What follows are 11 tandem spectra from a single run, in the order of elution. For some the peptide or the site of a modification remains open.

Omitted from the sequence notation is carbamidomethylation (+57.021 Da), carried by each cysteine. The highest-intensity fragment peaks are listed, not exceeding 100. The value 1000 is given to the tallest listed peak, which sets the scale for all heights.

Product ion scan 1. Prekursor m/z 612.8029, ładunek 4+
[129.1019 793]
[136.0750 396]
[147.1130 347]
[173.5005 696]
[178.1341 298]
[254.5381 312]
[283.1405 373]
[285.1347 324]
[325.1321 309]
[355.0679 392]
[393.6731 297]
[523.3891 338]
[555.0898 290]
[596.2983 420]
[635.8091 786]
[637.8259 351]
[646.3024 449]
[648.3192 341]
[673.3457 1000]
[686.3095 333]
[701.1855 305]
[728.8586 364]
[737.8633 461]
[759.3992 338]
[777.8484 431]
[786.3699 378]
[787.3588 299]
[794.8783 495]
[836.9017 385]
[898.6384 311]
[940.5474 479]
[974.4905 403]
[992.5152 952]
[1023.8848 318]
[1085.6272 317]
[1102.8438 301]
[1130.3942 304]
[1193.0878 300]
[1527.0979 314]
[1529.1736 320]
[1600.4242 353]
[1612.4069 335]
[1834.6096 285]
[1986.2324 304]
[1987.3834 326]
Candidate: TKVDSDITNEAD[Dehydrated]GKPQTFDKEK
Probability: 30%
Close rivals: none found
Fragment assignments: y1 = 147.11, y8 = 992.52, y11++ = 637.83, y12++ = 673.35, y13++ = 737.86, y14++ = 794.88, b6 = 646.30, b7 = 759.40, b9 = 974.49, b14++ = 728.86, y1-H2O = 129.10, y14-NH3++ = 786.37, y15-NH3++ = 836.90, D[Dehydrated]GK internal = 283.14

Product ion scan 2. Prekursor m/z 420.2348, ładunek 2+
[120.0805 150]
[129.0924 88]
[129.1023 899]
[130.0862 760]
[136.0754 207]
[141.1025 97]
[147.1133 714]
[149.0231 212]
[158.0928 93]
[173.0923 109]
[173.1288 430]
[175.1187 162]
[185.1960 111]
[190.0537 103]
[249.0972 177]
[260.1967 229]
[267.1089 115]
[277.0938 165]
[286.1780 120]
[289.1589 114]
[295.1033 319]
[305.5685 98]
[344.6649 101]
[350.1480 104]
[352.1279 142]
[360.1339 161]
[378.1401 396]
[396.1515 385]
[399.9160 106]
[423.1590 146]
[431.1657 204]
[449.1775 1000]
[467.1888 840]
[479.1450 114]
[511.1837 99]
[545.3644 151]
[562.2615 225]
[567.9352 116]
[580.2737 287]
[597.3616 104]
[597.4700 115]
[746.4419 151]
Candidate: [Formyl]-EHTALLK
Probability: 75%
Close rivals: none found
Fragment assignments: y1 = 147.11, y2 = 260.20, y5 = 545.36, b2 = 295.10, b3 = 396.15, b4 = 467.19, b5 = 580.27, y1-H2O = 129.10, y1-NH3 = 130.09, b2-H2O = 277.09, b3-H2O = 378.14, b4-H2O = 449.18, b5-H2O = 562.26, a2 = 267.11, TA internal = 173.09, TAL internal = 286.18

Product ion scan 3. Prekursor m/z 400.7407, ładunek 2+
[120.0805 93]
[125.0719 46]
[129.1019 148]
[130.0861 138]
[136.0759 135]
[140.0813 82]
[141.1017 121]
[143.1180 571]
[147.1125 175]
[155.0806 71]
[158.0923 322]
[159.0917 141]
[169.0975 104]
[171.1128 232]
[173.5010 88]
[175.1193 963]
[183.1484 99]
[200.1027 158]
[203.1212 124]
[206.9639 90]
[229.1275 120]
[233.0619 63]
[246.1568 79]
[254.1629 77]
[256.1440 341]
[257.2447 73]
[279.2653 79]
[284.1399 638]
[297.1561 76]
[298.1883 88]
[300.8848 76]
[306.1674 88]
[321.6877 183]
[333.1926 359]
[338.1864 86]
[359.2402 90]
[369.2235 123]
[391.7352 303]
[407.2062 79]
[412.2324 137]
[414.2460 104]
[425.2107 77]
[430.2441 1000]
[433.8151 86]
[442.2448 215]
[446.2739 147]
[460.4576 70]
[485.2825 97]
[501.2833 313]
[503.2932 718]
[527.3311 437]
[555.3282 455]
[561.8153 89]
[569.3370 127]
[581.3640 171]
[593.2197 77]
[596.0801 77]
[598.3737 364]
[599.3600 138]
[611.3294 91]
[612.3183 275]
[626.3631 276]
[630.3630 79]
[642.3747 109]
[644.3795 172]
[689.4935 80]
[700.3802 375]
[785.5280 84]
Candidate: [Formyl]-IRGSLAR
Probability: 90%
Close rivals: none found
Fragment assignments: y1 = 175.12, y2 = 246.16, y3 = 359.24, y4 = 446.27, y5 = 503.29, b2 = 298.19, b4 = 442.24, b5 = 555.33, b6 = 626.36, y1-NH3 = 158.09, y2-NH3 = 229.13, y5-H2O = 485.28, y6-NH3 = 642.37, y6-NH3++ = 321.69, b3-NH3 = 338.19, b4-NH3 = 425.21, a4 = 414.25, a5 = 527.33, p-H2O++ = 391.74

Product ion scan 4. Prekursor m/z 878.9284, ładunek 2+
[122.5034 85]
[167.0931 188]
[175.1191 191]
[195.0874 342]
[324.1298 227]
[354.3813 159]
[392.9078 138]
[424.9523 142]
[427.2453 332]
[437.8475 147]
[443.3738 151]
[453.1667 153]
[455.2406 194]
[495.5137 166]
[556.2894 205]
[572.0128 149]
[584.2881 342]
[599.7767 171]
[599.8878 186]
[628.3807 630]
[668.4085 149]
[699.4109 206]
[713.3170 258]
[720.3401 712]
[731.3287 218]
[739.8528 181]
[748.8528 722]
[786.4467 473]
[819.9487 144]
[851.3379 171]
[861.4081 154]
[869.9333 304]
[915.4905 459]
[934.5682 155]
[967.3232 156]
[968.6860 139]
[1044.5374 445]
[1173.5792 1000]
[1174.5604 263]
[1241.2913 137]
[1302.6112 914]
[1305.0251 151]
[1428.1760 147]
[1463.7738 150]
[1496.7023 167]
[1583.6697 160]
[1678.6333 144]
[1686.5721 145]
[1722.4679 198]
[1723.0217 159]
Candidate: no peptide assigned

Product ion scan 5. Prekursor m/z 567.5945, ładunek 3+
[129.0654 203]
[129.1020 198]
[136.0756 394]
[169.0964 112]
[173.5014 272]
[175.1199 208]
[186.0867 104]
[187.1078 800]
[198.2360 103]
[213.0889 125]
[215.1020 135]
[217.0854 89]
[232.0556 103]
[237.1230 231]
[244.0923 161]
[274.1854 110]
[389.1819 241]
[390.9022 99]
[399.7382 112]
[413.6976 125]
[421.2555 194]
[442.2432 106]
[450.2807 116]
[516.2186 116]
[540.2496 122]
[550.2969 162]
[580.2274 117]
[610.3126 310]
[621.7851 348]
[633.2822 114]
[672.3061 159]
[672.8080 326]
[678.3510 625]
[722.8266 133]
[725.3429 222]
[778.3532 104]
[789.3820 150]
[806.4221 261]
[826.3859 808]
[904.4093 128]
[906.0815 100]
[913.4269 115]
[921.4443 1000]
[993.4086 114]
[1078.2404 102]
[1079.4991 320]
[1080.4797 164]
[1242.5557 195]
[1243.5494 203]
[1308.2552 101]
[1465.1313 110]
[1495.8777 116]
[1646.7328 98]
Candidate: AGQTTYN[Ammonia-loss]GVTDCFRK
Probability: 70%
Close rivals: none found
Fragment assignments: y3 = 450.28, y4 = 610.31, y5 = 725.34, y6 = 826.39, y6++ = 413.70, y9 = 1079.50, y9++ = 540.25, y10 = 1242.56, y10++ = 621.79, y11++ = 672.31, y12++ = 722.83, b2 = 129.07, y1-H2O = 129.10, y13-NH3++ = 778.35, imm Y = 136.08, y10 13C = 1243.55

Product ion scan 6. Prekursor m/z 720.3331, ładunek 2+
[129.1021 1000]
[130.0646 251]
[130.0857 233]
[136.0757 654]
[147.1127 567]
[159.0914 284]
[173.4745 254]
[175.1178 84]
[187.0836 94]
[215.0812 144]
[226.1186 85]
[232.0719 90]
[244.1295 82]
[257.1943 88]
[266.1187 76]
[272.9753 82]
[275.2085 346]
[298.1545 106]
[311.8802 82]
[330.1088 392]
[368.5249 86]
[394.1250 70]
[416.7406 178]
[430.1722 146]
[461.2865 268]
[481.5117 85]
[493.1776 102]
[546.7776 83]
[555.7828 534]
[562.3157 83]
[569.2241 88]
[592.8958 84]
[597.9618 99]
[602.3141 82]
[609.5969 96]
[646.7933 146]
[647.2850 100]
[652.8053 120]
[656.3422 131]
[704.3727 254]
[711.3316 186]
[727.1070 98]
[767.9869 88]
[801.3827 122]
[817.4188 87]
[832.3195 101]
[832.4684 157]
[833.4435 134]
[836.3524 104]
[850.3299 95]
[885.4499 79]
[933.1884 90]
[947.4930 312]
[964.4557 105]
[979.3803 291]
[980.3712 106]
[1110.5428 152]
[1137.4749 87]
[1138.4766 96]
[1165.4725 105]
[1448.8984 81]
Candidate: [Formyl]-WDYDKNEWKK
Probability: 90%
Close rivals: none found
Fragment assignments: y1 = 147.11, y2 = 275.21, y3 = 461.29, y5 = 704.37, y6 = 832.47, y6++ = 416.74, y7 = 947.49, y8 = 1110.54, y8++ = 555.78, b1 = 215.08, b2 = 330.11, b3 = 493.18, b6 = 850.33, b7 = 979.38, b8 = 1165.47, b9++ = 647.29, y1-H2O = 129.10, y1-NH3 = 130.09, y8-H2O++ = 546.78, b6-H2O = 832.32, a1 = 187.08, p-H2O++ = 711.33, DK internal = 244.13, DYD internal = 394.13, NEW internal = 430.17, imm Y = 136.08, imm W = 159.09

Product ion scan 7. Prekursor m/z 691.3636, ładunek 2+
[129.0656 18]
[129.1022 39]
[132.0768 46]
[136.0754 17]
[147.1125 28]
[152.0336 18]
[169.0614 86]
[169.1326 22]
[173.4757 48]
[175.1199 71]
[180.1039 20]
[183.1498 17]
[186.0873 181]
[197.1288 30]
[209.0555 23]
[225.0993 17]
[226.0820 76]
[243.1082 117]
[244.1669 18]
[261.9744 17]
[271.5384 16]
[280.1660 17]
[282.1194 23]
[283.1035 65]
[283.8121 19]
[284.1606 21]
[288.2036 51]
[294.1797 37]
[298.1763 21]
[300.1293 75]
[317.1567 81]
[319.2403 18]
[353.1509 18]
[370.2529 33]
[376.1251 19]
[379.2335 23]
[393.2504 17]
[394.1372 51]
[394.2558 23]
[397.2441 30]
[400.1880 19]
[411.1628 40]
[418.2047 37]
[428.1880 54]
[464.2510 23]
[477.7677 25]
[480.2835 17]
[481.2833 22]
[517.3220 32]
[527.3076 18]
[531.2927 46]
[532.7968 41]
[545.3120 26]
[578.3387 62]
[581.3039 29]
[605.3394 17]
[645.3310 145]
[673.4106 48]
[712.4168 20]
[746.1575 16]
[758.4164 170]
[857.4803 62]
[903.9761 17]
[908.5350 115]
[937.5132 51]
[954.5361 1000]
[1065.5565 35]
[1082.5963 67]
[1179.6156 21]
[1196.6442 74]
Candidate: GQNQPVLNIT[Formyl]NR
Probability: 80%
Close rivals: none found
Fragment assignments: y1 = 175.12, y3 = 418.20, y4 = 531.29, y5 = 645.33, y6 = 758.42, y7 = 857.48, y8 = 954.54, y8++ = 477.77, y9 = 1082.60, y10 = 1196.64, b2 = 186.09, b3 = 300.13, b4 = 428.19, y8-NH3 = 937.51, y9-NH3 = 1065.56, y9-H2O++ = 532.80, y10-NH3 = 1179.62, b2-NH3 = 169.06, b3-H2O = 282.12, b3-NH3 = 283.10, b4-NH3 = 411.16, PV-CO internal = 169.13, PV internal = 197.13, QN internal = 243.11

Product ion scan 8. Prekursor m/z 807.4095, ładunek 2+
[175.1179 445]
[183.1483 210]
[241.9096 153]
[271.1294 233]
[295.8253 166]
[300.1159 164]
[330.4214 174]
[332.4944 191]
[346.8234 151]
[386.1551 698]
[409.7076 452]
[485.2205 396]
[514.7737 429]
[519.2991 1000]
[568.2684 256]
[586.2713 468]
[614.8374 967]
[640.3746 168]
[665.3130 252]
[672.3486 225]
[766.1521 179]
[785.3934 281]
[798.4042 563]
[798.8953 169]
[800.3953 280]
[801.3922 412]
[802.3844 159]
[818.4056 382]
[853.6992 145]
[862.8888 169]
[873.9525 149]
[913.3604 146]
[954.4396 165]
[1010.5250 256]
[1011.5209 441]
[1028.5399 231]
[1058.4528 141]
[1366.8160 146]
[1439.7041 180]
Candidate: [Formyl]-IEDVTPIPSDSTRR
Probability: 90%
Close rivals: none found
Fragment assignments: y1 = 175.12, y4 = 519.30, y7 = 818.41, y7++ = 409.71, y9 = 1028.54, y9++ = 514.77, y11++ = 614.84, y12++ = 672.35, b2 = 271.13, b3 = 386.16, b4 = 485.22, b5 = 586.27, b13 = 1439.70, y7-H2O = 800.40, y7-NH3 = 801.39, y9-H2O = 1010.53, y9-NH3 = 1011.52, b5-H2O = 568.27, b6-H2O = 665.31, p-H2O++ = 798.40, p-NH3++ = 798.90, PSD internal = 300.12

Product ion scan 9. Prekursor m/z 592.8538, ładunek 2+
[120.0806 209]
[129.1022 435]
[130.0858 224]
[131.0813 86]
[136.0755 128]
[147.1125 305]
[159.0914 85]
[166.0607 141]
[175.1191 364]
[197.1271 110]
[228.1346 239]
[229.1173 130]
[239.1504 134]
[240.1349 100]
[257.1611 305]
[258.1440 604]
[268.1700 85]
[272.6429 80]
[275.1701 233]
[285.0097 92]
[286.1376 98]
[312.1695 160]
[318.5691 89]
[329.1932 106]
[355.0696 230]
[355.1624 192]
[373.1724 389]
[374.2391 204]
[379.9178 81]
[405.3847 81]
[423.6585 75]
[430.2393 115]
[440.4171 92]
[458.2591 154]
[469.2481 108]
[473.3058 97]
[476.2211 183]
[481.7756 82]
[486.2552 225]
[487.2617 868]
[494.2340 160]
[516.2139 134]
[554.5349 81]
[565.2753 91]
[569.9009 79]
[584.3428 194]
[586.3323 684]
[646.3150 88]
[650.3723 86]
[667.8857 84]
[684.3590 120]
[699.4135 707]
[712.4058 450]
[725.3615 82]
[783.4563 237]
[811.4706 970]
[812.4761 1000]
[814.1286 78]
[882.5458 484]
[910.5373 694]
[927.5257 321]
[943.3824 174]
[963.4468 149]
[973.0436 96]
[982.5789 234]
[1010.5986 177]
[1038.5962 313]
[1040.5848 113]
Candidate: no reliable match

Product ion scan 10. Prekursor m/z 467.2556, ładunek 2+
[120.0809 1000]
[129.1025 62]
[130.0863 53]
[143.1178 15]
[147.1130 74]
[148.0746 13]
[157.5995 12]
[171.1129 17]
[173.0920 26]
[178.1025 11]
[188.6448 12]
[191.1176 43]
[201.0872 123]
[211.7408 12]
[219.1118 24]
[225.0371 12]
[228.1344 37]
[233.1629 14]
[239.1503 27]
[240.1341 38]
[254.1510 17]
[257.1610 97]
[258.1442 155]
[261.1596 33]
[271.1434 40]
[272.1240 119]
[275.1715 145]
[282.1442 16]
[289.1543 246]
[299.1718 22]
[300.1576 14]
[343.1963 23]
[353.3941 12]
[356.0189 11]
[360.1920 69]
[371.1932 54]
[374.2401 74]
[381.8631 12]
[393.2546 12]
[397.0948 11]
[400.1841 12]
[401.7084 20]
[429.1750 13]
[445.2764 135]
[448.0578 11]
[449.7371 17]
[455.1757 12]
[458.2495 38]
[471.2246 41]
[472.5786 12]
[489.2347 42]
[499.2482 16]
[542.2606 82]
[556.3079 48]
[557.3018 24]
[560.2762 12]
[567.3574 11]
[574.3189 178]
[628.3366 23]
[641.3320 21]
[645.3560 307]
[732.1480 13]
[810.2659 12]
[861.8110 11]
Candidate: [Formyl]-LFAEAVQK
Probability: 80%
Close rivals: none found
Fragment assignments: y1 = 147.11, y2 = 275.17, y3 = 374.24, y4 = 445.28, y5 = 574.32, y6 = 645.36, b2 = 289.15, b3 = 360.19, b4 = 489.23, b5 = 560.28, y1-H2O = 129.10, y1-NH3 = 130.09, y2-H2O = 257.16, y2-NH3 = 258.14, y5-H2O = 556.31, y6-NH3 = 628.34, b2-H2O = 271.14, b4-H2O = 471.22, b5-H2O = 542.26, b6-H2O = 641.33, a2 = 261.16, p-H2O++ = 458.25, AV-CO internal = 143.12, AV internal = 171.11, AE-CO internal = 173.09, FA-CO internal = 191.12, AE internal = 201.09, FA internal = 219.11, VQ internal = 228.13, AEA internal = 272.12, EAV-H2O internal = 282.14, AVQ internal = 299.17, EAV internal = 300.16, AEAV internal = 371.19, imm F = 120.08

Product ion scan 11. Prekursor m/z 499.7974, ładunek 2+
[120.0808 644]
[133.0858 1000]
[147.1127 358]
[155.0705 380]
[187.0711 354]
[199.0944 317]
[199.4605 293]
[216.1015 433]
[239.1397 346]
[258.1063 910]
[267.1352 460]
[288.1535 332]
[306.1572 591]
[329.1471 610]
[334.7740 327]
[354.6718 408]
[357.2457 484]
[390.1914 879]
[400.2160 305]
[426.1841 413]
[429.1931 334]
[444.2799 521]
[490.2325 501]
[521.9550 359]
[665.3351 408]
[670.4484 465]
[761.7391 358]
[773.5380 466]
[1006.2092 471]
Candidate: [Formyl]-SAAALLSPIK
Probability: 80%
Close rivals: S[Formyl]AAALLSPIK, 5%
The doubt is over which residue is modified.
Fragment assignments (top candidate): y1 = 147.11, y3 = 357.25, y4 = 444.28, y6 = 670.45, b2 = 187.07, b3 = 258.11, b4 = 329.15

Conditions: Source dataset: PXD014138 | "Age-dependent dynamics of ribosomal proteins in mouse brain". Species sampled: Mus musculus. Digestion: trypsin. Instrument = Orbitrap Fusion.